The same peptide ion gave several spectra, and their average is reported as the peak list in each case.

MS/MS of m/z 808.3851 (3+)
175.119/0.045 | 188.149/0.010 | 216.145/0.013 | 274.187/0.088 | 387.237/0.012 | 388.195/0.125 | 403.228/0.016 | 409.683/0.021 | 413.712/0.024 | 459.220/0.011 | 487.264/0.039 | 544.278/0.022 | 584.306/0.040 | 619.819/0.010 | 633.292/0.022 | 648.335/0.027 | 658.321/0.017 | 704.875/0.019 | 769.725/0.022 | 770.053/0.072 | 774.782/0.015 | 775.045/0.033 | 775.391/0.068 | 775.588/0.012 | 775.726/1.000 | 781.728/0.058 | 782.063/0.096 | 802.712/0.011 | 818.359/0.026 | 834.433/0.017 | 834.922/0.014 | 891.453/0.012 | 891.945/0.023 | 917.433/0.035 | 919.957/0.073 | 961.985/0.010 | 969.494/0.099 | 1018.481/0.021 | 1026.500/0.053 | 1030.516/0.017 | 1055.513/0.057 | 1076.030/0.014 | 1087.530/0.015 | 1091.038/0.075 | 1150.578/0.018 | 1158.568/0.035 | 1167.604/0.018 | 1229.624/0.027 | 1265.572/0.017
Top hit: (+144.10)-AGDVGNC(+57.02)VLGAPQWGRAS(+79.97)EVR
Confidence in the match: high
Calculated mass: 2422.1335 Da
Bonds covered: 14 of 20
Protein match: Raftlin (Rftn1, Q6A0D4)
Location: 490-510
Taxon: Mus musculus
Peak identities: y1 175.119; a1 188.149; b1 216.145; y2 274.187; b3 388.195; y3 403.228; b4 487.264; b5 544.278; y10-H3PO4++ 584.306; y11-H3PO4++ 619.819; y10++ 633.292; y12-H3PO4++ 648.335; b6 658.321; y13-H3PO4++ 704.875; precursor-H3PO4+++ 775.726; precursor-NH3+++ 802.712; b7 818.359; y15-H3PO4++ 834.433; y15-H3PO4++ iso1 834.922; y16-H3PO4++ 891.453; b16++ 891.945; b8 917.433; y17-H3PO4++ 919.957; b18-H3PO4++ 961.985; y18-H3PO4++ 969.494; y18++ 1018.481; b19-H3PO4++ 1026.500; b9 1030.516; y20-H3PO4++ 1055.513; b10 1087.530; b11 1158.568; y10-H3PO4 1167.604; y10 1265.572

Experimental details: The specimen is from Mus musculus. Ion dissociation was performed by HCD.